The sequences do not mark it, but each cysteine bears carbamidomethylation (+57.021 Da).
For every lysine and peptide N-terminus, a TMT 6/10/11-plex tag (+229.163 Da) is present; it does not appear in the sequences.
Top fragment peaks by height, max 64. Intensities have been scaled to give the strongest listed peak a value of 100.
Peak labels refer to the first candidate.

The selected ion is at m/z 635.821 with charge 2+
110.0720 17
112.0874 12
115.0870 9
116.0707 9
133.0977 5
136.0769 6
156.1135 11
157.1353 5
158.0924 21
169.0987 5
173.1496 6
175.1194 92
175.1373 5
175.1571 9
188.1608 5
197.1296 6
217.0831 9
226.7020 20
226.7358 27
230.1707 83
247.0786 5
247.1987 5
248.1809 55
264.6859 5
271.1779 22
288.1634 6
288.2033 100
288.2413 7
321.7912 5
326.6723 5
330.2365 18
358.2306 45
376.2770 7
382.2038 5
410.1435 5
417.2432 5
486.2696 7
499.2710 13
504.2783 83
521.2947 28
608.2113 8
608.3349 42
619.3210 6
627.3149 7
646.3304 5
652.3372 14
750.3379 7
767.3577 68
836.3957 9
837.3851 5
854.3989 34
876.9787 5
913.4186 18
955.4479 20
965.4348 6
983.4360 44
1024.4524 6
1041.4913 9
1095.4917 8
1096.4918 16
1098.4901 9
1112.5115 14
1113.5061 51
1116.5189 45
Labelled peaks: y1 +R = 175.1194, y2 +I = 288.2033, y3 +E = 417.2432, y4 +S = 504.2783, y5 +D = 619.3210, y6 +M = 750.3379, y7 +Y = 913.4186, b1 +Q = 358.2306, b2 +Y = 521.2947, b3 +M = 652.3372, b4 +D = 767.3577, b5 +S = 854.3989, b6 +E = 983.4360, b7 +I = 1096.4918, y1-NH3 = 158.0924, y2-NH3 = 271.1779, y4-H2O = 486.2696, b5-H2O = 836.3957, b5-NH3 = 837.3851, b6-H2O = 965.4348, a1 = 330.2365, a6 = 955.4479, precursor-NH3++ = 627.3149, internal-SE = 217.0831, internal-MD = 247.0786, internal-YMD = 410.1435, imm. R-NH3 = 112.0874, imm. Y = 136.0769, intact tag = 230.1707
Candidate: QYMDSEIR 0.90
Mods: only the fixed ones
Molecular formula: C51[13C]4H88N13[15N]O18S
Calculated monoisotopic mass: 1269.6226 Da
Explained intensity: 64%
Bonds covered: 7 of 7
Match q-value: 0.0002
Precursor neutral mass: 1269.627 Da

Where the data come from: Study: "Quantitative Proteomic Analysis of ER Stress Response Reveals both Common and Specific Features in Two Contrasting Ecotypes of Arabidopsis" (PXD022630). In terms of species, the sample is from Arabidopsis thaliana. Sample details: material: whole seedlings. Digestion: trypsin. Tandem mass spectra were obtained on Q Exactive by means of HCD fragmentation.